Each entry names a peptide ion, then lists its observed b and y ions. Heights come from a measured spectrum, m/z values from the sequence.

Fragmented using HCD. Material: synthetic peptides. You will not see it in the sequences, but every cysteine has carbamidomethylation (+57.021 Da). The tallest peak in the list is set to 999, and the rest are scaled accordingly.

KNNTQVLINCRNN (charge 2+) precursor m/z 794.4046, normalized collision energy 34
133.061/652 "y1"
243.145/163 "b2"
403.205/163 "y3"
563.235/285 "y4"
671.356/224 "b11(2+)"
677.278/550 "y5"
685.363/509 "b6"
790.362/509 "y6"
903.447/999 "y7"
911.531/163 "b8"
1002.515/632 "y8"
1130.573/326 "y9"
1231.621/326 "y10"
1345.664/245 "y11"

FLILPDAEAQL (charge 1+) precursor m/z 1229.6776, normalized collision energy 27
260.160/20 "y2"
261.160/170 "b2"
331.198/10 "y3"
374.244/340 "b3"
460.240/10 "y4"
487.328/80 "b4"
531.277/20 "y5"
584.381/10 "b5"
699.408/20 "b6"
743.357/999 "y7"
770.445/80 "b7"
856.441/290 "y8"
899.487/110 "b8"
969.525/30 "y9"
970.524/110 "b9"
1098.583/90 "b10"

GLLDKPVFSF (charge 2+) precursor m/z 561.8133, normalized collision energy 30
166.086/919 "y1"
171.113/430 "b2"
253.118/999 "y2"
284.197/120 "b3"
399.224/90 "b4"
400.187/90 "y3"
476.761/70 "y8(2+)"
596.308/290 "y5"
723.440/310 "b7"
724.403/190 "y6"
839.430/549 "y7"
870.508/490 "b8"
952.514/629 "y8"
957.540/220 "b9"

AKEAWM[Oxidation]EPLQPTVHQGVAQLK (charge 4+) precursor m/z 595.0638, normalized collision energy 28
147.113/50 "y1"
200.139/50 "b2"
260.197/40 "y2"
329.182/40 "b3"
367.171/50 "b6(2+)"
393.228/80 "y11(3+)"
400.219/60 "b4"
431.692/70 "b7(2+)"
440.754/50 "y8(2+)"
459.293/30 "y4"
480.218/100 "b8(2+)"
490.288/40 "y9(2+)"
505.960/120 "y14(3+)"
536.760/30 "b9(2+)"
540.812/40 "y10(2+)"
586.298/140 "b5"
589.338/999 "y11(2+)"
597.986/10 "y16(3+)"
600.790/30 "b10(2+)"
615.382/40 "y6"
653.367/80 "y12(2+)"
660.012/10 "y17(3+)"
709.909/50 "y13(2+)"
733.334/60 "b6"
743.441/40 "y7"
758.436/280 "y14(2+)"
769.404/10 "y20(3+)"
822.957/50 "y15(2+)"
862.376/180 "b7"
880.500/60 "y8"
959.429/20 "b8"
1072.513/70 "b9"
1177.669/80 "y11"

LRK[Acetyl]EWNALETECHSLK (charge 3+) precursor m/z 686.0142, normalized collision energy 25
147.113/120 "y1"
435.235/509 "b6(2+)"
437.708/240 "y7(2+)"
470.754/999 "b7(2+)"
502.229/240 "y8(2+)"
527.296/300 "b8(2+)"
558.771/220 "y9(2+)"
594.290/90 "y10(2+)"
644.318/80 "y5"
773.361/250 "y6"
855.407/80 "b13(2+)"
869.463/90 "b6"
874.409/709 "y7"
898.923/240 "b14(2+)"
940.500/609 "b7"
955.465/220 "b15(2+)"
1003.451/849 "y8"
1053.584/130 "b8"
1116.535/320 "y9"
1182.627/140 "b9"

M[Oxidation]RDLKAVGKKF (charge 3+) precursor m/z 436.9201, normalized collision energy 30
166.086/420 "y1"
289.687/130 "y5(2+)"
294.181/280 "y2"
325.205/220 "y6(2+)"
330.679/110 "b5(2+)"
366.197/310 "b6(2+)"
389.253/130 "y7(2+)"
415.731/110 "b7(2+)"
419.171/999 "b3"
445.795/380 "y8(2+)"
479.298/360 "y4"
508.289/350 "b9(2+)"
532.255/350 "b4"
572.337/170 "b10(2+)"
578.366/330 "y5"
649.403/669 "y6"
660.350/170 "b5"

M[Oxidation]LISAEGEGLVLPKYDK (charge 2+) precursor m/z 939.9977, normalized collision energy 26
147.113/114 "y1"
261.127/457 "b2"
262.140/57 "y2"
374.211/657 "b3"
425.203/143 "y3"
461.243/86 "b4"
650.351/999 "y5"
661.323/57 "b6"
753.396/114 "y14(2+)"
763.435/342 "y6"
809.938/228 "y15(2+)"
847.387/86 "b8"
862.503/143 "y7"
904.408/57 "b9"
1017.492/57 "b10"
1032.609/314 "y9"
1116.561/171 "b11"
1161.651/86 "y10"
1218.673/485 "y11"
1229.645/114 "b12"
1347.715/342 "y12"
1418.753/228 "y13"
1505.785/799 "y14"
1618.869/228 "y15"